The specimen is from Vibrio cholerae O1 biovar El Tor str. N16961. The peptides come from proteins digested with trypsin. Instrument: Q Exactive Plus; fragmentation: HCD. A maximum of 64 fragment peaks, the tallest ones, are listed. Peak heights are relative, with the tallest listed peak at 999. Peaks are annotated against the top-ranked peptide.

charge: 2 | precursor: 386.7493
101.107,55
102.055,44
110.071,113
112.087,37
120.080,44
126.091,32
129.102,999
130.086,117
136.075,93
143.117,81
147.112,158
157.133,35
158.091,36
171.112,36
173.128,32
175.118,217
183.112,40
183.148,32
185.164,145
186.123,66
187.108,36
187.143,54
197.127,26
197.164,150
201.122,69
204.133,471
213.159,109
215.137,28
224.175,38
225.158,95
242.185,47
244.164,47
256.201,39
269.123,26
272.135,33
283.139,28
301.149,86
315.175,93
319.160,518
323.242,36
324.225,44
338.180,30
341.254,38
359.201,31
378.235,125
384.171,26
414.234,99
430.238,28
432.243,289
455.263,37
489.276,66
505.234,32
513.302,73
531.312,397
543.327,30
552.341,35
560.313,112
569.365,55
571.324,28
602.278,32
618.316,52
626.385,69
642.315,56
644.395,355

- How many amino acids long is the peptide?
  It contains 7 residues.

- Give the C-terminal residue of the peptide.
  Lysine [K].

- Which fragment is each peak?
  y1: 147.112
y4: 432.243
y5: 531.312
y6: 644.395
b2: 242.185
b3: 341.254
b6: 626.385
y1-18: 129.102
y1-17: 130.086
y4-18: 414.234
y5-18: 513.302
b2-18: 224.175
b2-17: 225.158
b3-18: 323.242
b3-17: 324.225
a1: 101.107
prec-17^2+: 378.235

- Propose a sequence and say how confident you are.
  - KIVTPSK | strong, 95%

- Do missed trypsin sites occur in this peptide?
  1, namely after K1.

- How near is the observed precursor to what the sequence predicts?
  The m/z should be 386.7500 in theory, so the error is -1.8 ppm.

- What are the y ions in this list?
  y1, y4, y5 and y6.